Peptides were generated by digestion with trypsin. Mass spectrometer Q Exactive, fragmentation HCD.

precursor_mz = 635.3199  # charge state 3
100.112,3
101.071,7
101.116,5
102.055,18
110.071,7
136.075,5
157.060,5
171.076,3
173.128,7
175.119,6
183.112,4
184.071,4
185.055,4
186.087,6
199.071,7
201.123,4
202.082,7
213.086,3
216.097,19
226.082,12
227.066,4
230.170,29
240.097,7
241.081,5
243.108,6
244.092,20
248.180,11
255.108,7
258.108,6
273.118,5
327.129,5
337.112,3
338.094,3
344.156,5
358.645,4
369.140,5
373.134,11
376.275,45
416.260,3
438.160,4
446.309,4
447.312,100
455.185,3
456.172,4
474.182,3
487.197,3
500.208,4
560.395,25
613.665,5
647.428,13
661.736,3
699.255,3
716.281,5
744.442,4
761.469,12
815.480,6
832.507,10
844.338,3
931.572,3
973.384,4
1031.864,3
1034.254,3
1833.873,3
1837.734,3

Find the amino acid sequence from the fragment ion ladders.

Since the precursor at m/z 635.3199 has charge 3+, its neutral mass is 1902.938 Da.

y series, C-terminal residue first, counted from water plus a proton (19.018):
y1 376.275: +357.257 = K(+229.16)
y2 447.312: +71.037 = A
y3 560.395: +113.083 = L/I
y4 647.428: +87.033 = S
y5 761.469: +114.041 = N
y6 832.507: +71.038 = A
y7 931.572: +99.065 = V
Gap between the last y ion and the whole peptide (MH+): 972.37 = a gap that this step does not resolve

b ladder (N-terminus first), start = proton (1.007):
b2 244.092: +243.085 = a gap consistent with D + Q, or E + N, or G + W
b3 373.134: +129.042 = E
b4 474.182: +101.048 = T
b6 716.281: +242.099 = a gap consistent with N + Q
b7 844.338: +128.057 = Q
b8 973.384: +129.046 = E

What the steps support is [gap 243.085]ET[gap 242.099]QEVANSLAK[TMT6plex]; they leave the rest open. L = Leu or Ile.

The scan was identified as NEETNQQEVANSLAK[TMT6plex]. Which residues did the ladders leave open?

243.085 = NE (calculated 243.086)
242.099 = NQ (calculated 242.102)
Total: 1902.949 Da calculated, 1902.938 Da from the precursor.

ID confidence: 0.99
Peak assignments: {"imm(Q)": 101.07, "imm(E)": 102.06, "internal-SL-CO": 173.13, "internal-SL-H2O": 183.11, "internal-NS-H2O": 184.07, "internal-AN": 186.09, "internal-SL": 201.12, "internal-NS": 202.08, "a2": 216.10, "b2-H2O": 226.08, "b2-NH3": 227.07, "tag ion": 230.17, "internal-QE-H2O": 240.10, "internal-NQ": 243.11, "b2": 244.09, "internal-ANS-H2O": 255.11, "internal-QE": 258.11, "internal-ANS": 273.12, "internal-TNQ": 344.16, "b3": 373.13, "y1": 376.28, "y2": 447.31, "b4-H2O": 456.17, "b4": 474.18, "internal-NQQE": 500.21, "y3": 560.40, "y4": 647.43, "b6-NH3": 699.26, "b6": 716.28, "y5-NH3": 744.44, "y5": 761.47, "y6-NH3": 815.48, "y6": 832.51, "b7": 844.34, "y7": 931.57, "b8": 973.38}